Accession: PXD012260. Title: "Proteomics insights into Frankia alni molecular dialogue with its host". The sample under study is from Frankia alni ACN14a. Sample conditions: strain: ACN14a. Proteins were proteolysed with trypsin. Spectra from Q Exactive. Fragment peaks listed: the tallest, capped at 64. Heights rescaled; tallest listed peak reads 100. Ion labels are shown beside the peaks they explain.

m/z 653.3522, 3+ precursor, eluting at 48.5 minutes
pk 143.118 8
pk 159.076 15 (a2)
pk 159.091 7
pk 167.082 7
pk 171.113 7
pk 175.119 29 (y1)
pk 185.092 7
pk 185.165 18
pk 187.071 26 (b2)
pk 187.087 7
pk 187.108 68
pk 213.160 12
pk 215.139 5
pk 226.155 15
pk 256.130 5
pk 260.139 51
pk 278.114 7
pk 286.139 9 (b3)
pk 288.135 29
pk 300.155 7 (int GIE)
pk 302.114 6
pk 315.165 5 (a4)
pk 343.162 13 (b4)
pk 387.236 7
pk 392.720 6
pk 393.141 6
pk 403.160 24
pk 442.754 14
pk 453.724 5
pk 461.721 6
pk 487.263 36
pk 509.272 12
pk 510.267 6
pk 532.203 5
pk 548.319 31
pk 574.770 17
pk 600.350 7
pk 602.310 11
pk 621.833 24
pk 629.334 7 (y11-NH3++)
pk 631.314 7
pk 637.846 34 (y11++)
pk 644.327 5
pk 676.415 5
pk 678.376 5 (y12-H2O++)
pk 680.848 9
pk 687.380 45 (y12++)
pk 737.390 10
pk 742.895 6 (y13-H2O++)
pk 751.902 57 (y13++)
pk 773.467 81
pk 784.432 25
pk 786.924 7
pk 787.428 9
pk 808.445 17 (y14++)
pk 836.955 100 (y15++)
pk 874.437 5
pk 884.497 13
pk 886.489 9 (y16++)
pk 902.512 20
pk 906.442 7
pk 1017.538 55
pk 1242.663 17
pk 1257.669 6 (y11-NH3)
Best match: DAVGIEVPVGERGEIYVR (confidence 90%)
Error: +4.0 ppm; Bonds covered: 7 of 17; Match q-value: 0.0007; From protein: O-succinylbenzoate--CoA ligase (OSB-CoA synthetase) (O-succinylbenzoyl-CoA synthetase) (FRAAL1950, Q0RPD3); Location: 338-355; Precursor neutral mass: 1957.035 Da